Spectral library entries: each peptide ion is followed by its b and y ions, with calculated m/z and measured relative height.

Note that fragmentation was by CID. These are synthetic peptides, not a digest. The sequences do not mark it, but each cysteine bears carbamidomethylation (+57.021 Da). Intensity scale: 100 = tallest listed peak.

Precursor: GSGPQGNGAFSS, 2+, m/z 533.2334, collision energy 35
193.082 , 21 y2;
202.082 , 1 b3;
299.135 , 2 b4;
340.150 , 20 y3;
411.187 , 8 y4;
427.194 , 85 b5;
468.209 , 59 y5;
484.215 , 21 b6;
582.252 , 12 y6;
598.258 , 41 b7;
639.273 , 100 y7;
655.279 , 7 b8;
726.317 , 31 b9;
767.332 , 2 y8;
864.385 , 3 y9;
873.385 , 78 b10;
921.406 , 1 y10;
960.417 , 28 b11

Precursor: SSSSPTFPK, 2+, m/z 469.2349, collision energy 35
147.113 , 12 y1;
175.071 , 28 b2;
244.166 , 42 y2;
262.103 , 4 b3;
295.171 , 17 y5^2;
338.687 , 1 y6^2;
349.135 , 21 b4;
382.203 , 11 y7^2;
391.234 , 7 y3;
425.719 , 7 y8^2;
492.282 , 3 y4;
547.236 , 3 b6;
589.334 , 100 y5;
676.366 , 45 y6;
694.304 , 18 b7;
763.398 , 82 y7;
791.357 , 5 b8;
850.430 , 2 y8

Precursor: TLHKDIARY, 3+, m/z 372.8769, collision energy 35
169.595 , 2 y2^2;
176.603 , 1 b3^2;
205.113 , 1 y3^2;
215.139 , 17 b2;
319.169 , 18 y5^2;
338.182 , 3 y2;
352.198 , 6 b3;
390.224 , 1 b7^2;
409.219 , 32 y3;
451.746 , 100 y7^2;
468.275 , 3 b8^2;
480.293 , 3 b4;
508.288 , 27 y8^2;
522.303 , 17 y4;
595.320 , 3 b5;
637.330 , 13 y5;
708.404 , 1 b6;
765.425 , 4 y6;
779.441 , 1 b7;
902.484 , 1 y7

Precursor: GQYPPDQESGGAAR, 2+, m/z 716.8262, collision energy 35
246.156 , 1 y2;
317.193 , 1 y3;
324.159 , 1 y7^2;
349.151 , 4 b3;
374.215 , 2 y4;
388.188 , 1 y8^2;
431.236 , 1 y5;
445.702 , 2 y9^2;
446.203 , 2 b4;
494.228 , 1 y10^2;
518.268 , 2 y6;
542.755 , 100 y11^2;
624.286 , 29 y12^2;
647.311 , 4 y7;
658.283 , 3 b6;
688.315 , 3 y13^2;
775.369 , 3 y8;
786.342 , 2 b7;
890.396 , 2 y9;
915.384 , 2 b8;
987.449 , 6 y10;
1002.416 , 1 b9;
1059.438 , 1 b10;
1084.502 , 27 y11;
1116.459 , 1 b11;
1187.496 , 1 b12;
1247.565 , 2 y12;
1258.533 , 1 b13

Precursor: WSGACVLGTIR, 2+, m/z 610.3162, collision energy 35
175.119 , 2 y1;
274.119 , 16 b2;
280.182 , 1 y5^2;
288.203 , 10 y2;
329.716 , 1 y6^2;
331.140 , 12 b3;
389.251 , 14 y3;
402.177 , 16 b4;
409.731 , 6 y7^2;
445.250 , 7 y8^2;
446.272 , 100 y4;
473.761 , 7 y9^2;
517.277 , 11 y10^2;
559.356 , 95 y5;
562.208 , 8 b5;
658.425 , 29 y6;
661.276 , 27 b6;
774.360 , 25 b7;
818.455 , 60 y7;
831.382 , 5 b8;
889.492 , 15 y8;
932.429 , 2 b9;
946.514 , 87 y9;
1033.546 , 20 y10;
1045.514 , 8 b10

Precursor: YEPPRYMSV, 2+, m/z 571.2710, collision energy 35
205.118 , 1 y2;
293.113 , 12 b2;
322.164 , 1 b5^2;
328.165 , 1 y5^2;
336.159 , 1 y3;
390.166 , 1 b3;
425.218 , 100 y7^2;
469.215 , 1 b7^2;
487.219 , 1 b4;
489.739 , 1 y8^2;
499.222 , 1 y4;
512.732 , 3 b8^2;
643.320 , 1 b5;
655.323 , 1 y5;
752.376 , 2 y6;
806.383 , 1 b6;
849.429 , 28 y7;
937.424 , 1 b7;
978.471 , 1 y8;
1024.456 , 1 b8

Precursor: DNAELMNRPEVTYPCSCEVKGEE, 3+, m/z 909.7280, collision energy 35
277.103 , 1 y2;
281.148 , 1 y5^2;
301.114 , 2 b3;
334.124 , 1 y3;
430.157 , 4 b4;
462.219 , 6 y4;
469.200 , 3 y8^2;
521.243 , 4 b9^2;
543.241 , 4 b5;
549.216 , 2 y9^2;
561.288 , 5 y5;
597.742 , 47 y10^2;
635.298 , 7 b11^2;
674.281 , 5 b6;
679.274 , 15 y11^2;
685.822 , 9 b12^2;
690.330 , 14 y6;
729.797 , 13 y12^2;
767.354 , 38 b13^2;
788.324 , 34 b7;
815.880 , 9 b14^2;
843.853 , 7 y14^2;
850.361 , 19 y7;
892.379 , 100 y15^2;
937.393 , 32 y8;
939.411 , 9 b16^2;
944.425 , 17 b8;
970.430 , 6 y16^2;
1019.427 , 9 b17^2;
1027.451 , 22 y17^2;
1041.478 , 5 b9;
1083.948 , 4 b18^2;
1092.972 , 12 y18^2;
1097.424 , 4 y9;
1133.482 , 18 b19^2;
1149.514 , 12 y19^2;
1170.521 , 5 b10;
1194.477 , 39 y10;
1197.530 , 14 b20^2;
1214.035 , 6 y20^2;
1249.553 , 4 y21^2;
1269.589 , 5 b11;
1290.562 , 25 b22^2;
1306.575 , 1 y22^2;
1357.540 , 8 y11;
1370.637 , 4 b12;
1458.588 , 2 y12;
1533.700 , 8 b13;
1557.656 , 2 y13;
1783.751 , 1 y15

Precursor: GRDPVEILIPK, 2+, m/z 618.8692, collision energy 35
214.130 , 1 b2;
244.166 , 35 y2;
263.143 , 1 b5^2;
292.213 , 1 y5^2;
327.664 , 1 b6^2;
329.157 , 6 b3;
356.734 , 1 y6^2;
357.250 , 3 y3;
384.206 , 5 b7^2;
406.268 , 1 y7^2;
426.210 , 1 b4;
440.748 , 10 b8^2;
454.794 , 1 y8^2;
470.334 , 2 y4;
497.290 , 3 b9^2;
512.308 , 1 y9^2;
525.278 , 2 b5;
545.816 , 1 b10^2;
583.418 , 5 y5;
590.358 , 2 y10^2;
654.321 , 8 b6;
712.460 , 1 y6;
767.405 , 11 b7;
811.529 , 1 y7;
880.489 , 22 b8;
908.582 , 7 y8;
993.573 , 100 b9;
1023.608 , 2 y9;
1090.625 , 1 b10

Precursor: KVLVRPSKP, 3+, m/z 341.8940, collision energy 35
116.071 , 33 y1;
166.102 , 1 y3^2;
171.131 , 1 b3^2;
214.629 , 1 y4^2;
228.171 , 3 b2;
244.166 , 1 y2;
292.679 , 1 y5^2;
298.716 , 6 b5^2;
341.255 , 1 b3;
342.214 , 1 y6^2;
347.242 , 1 b6^2;
390.758 , 4 b7^2;
398.756 , 100 y7^2;
428.250 , 6 y4;
440.323 , 3 b4;
448.290 , 95 y8^2;
454.806 , 24 b8^2;
584.352 , 1 y5;
596.424 , 1 b5;
683.420 , 4 y6;
693.477 , 1 b6;
780.509 , 9 b7

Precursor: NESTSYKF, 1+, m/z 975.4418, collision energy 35
294.181 , 7 y2;
331.125 , 18 b3;
432.173 , 9 b4;
457.245 , 30 y3;
519.205 , 12 b5;
544.277 , 42 y4;
645.324 , 32 y5;
682.268 , 58 b6;
732.356 , 100 y6;
810.363 , 27 b7;
861.399 , 19 y7

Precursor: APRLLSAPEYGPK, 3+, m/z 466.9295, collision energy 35
147.113 , 1 y1;
169.097 , 1 b2;
244.166 , 1 y2;
276.187 , 4 b5^2;
297.150 , 1 y5^2;
301.187 , 2 y3;
319.703 , 4 b6^2;
345.676 , 100 y6^2;
355.221 , 42 b7^2;
381.195 , 10 y7^2;
403.748 , 2 b8^2;
424.711 , 3 y8^2;
438.282 , 1 b4;
464.250 , 1 y4;
468.269 , 1 b9^2;
481.253 , 1 y9^2;
537.795 , 1 y10^2;
549.801 , 5 b10^2;
551.366 , 6 b5;
578.311 , 6 b11^2;
593.293 , 2 y5;
615.846 , 1 y11^2;
626.838 , 1 b12^2;
638.398 , 8 b6;
664.372 , 1 y12^2;
690.346 , 58 y6;
709.436 , 30 b7;
761.383 , 3 y7;
806.488 , 1 b8;
848.415 , 3 y8